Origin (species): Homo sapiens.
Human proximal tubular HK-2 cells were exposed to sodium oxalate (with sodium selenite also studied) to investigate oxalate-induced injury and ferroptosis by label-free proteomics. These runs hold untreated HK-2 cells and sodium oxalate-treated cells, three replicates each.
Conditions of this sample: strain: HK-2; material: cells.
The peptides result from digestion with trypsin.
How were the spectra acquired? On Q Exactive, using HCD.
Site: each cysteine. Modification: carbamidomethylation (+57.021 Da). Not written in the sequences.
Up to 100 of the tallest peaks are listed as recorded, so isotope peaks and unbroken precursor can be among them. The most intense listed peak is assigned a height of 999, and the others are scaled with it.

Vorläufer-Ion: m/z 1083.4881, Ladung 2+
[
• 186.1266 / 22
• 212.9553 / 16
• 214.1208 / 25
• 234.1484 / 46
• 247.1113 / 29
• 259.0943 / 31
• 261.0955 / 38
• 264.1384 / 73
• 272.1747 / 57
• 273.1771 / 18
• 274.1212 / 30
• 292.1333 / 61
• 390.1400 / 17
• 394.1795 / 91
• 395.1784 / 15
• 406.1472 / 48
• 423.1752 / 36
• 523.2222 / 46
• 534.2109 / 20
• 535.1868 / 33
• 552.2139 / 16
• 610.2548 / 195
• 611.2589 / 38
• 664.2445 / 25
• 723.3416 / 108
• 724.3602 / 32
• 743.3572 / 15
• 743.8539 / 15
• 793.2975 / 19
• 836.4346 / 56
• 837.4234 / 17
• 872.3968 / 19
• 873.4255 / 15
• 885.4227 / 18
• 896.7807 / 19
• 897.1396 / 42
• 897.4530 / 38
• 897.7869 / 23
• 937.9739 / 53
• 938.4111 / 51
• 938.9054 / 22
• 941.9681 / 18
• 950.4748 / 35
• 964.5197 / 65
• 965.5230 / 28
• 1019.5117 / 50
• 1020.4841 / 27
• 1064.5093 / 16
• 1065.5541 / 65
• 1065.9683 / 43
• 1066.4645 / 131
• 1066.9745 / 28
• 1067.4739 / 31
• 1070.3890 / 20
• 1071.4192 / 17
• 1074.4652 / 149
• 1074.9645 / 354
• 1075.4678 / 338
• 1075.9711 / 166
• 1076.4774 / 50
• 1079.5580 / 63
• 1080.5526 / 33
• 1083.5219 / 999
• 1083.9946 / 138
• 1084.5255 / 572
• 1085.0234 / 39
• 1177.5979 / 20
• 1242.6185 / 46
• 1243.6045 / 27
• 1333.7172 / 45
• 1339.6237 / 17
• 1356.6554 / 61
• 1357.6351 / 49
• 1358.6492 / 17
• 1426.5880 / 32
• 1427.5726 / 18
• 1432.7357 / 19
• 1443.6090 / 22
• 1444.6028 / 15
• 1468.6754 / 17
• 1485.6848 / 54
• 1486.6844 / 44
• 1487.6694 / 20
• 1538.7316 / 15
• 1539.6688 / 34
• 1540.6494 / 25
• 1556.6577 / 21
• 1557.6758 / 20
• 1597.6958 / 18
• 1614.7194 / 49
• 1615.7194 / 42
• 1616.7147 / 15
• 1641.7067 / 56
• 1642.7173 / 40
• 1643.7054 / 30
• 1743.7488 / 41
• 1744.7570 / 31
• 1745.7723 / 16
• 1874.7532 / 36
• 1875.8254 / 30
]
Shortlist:
1) QYMEEENYDKIISECSK [firm, 99%]
PTMs: only the fixed ones
Formula: C91H140N22O35S2
Error: +14.9 ppm
Backbone bonds with an ion: 14 of 16
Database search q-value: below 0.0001
Assigned peaks: 234.1484 is y2 | 259.0943 is internal EE | 264.1384 is a2 | 274.1212 is b2-H2O | 292.1333 is b2 | 394.1795 is y3 | 406.1472 is b3-NH3 | 423.1752 is b3 | 523.2222 is y4 | 534.2109 is b4-H2O | 535.1868 is b4-NH3 | 552.2139 is b4 | 610.2548 is y5 | 611.2589 is y5 iso1 | 664.2445 is b5-NH3 | 723.3416 is y6 | 743.3572 is y12²⁺ | 743.8539 is y12²⁺ iso1 | 836.4346 is y7 | 872.3968 is y14²⁺ | 964.5197 is y8 | 965.5230 is y8 iso1 | 1070.3890 is b8-NH3 | 1074.4652 is precursor-H2O²⁺ | 1074.9645 is precursor-NH3²⁺ | 1075.4678 is precursor-NH3²⁺ iso1 | 1075.9711 is precursor-NH3²⁺ iso2 | 1076.4774 is precursor-NH3²⁺ iso3 | 1079.5580 is y9 | 1080.5526 is y9 iso1 | 1242.6185 is y10 | 1339.6237 is y11-NH3 | 1356.6554 is y11 | 1426.5880 is b11-NH3 | 1443.6090 is b11 | 1444.6028 is b11 iso1 | 1468.6754 is y12-NH3 | 1485.6848 is y12 | 1486.6844 is y12 iso1 | 1539.6688 is b12-NH3 | 1597.6958 is y13-NH3 | 1614.7194 is y13 | 1615.7194 is y13 iso1 | 1616.7147 is y13 iso2 | 1743.7488 is y14 | 1744.7570 is y14 iso1 | 1745.7723 is y14 iso2